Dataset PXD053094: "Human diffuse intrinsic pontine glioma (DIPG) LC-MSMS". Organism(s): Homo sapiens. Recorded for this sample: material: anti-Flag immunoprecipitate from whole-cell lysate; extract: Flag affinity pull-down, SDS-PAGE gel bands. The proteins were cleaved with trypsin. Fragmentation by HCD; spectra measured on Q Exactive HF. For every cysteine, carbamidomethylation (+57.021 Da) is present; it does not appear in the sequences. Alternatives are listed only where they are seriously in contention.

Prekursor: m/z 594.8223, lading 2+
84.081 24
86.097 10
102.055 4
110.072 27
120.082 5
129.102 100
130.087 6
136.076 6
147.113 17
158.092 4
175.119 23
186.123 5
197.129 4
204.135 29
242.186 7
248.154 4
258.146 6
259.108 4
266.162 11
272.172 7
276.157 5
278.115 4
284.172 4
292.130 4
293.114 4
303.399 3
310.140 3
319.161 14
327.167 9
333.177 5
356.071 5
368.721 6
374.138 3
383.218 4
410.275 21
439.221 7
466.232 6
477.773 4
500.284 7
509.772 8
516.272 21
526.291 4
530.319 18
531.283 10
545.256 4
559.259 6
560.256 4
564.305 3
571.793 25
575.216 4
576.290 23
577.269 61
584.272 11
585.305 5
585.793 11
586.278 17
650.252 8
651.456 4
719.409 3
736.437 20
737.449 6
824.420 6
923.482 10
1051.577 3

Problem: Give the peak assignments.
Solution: 84.081 K-NH3 immonium, 102.055 E immonium, 110.072 H immonium, 120.082 F immonium, 129.102 y(1)-H2O, 130.087 y(1)-NH3, 147.113 y(1), 186.123 y(2)-H2O, 204.135 y(2), 248.154 b(2)-H2O, 266.162 b(2), 333.177 y(3), 526.291 y(9)++, 824.420 y(7), 923.482 y(8), 1051.577 y(9)

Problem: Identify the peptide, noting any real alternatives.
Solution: HKVSEFKEGK
How sure: confident

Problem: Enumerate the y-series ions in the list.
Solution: y1, y2, y3, y7, y8 and y9.

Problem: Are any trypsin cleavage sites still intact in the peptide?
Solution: Cleavage was missed after K2 and K7, for a total of 2.

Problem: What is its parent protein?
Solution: Splicing factor 3A subunit 1 (SF3A1, Q15459), residues 96 to 105.